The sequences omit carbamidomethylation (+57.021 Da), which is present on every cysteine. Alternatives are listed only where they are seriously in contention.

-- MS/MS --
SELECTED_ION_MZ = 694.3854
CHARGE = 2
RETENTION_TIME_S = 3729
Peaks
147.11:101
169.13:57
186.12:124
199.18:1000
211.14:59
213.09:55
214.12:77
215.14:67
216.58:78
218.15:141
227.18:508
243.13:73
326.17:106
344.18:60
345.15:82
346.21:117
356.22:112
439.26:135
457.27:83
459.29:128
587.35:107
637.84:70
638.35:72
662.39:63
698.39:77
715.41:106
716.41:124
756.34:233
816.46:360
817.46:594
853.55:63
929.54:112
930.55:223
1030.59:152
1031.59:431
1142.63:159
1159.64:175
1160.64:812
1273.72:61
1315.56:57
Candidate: LPLNQISQISM[Oxidation]K - 0.60; or TIEIESLNEVLK - 0.05
More than one peptide fits the precursor and some of the fragments.
Ions assigned (first sequence): 147.11: y1, 211.14: b2, 637.84: y11 2+, 638.35: y11 2+ isotope, 662.39: b6-NH3, 1159.64: y10-H2O
Likely interfering peptide: IIETLTQQLQAK (2+, m/z 693.40): 218.15: y2, 227.18: b2, 346.21: y3, 356.22: b3, 457.27: b4, 459.29: y4, 587.35: y5, 715.41: y6, 816.46: y7, 929.54: y8, 1030.59: y9

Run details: The sample comes from Bos taurus. Recorded for this sample: material: testes parenchyma. Digested with trypsin. Run on Q Exactive, fragmented with HCD.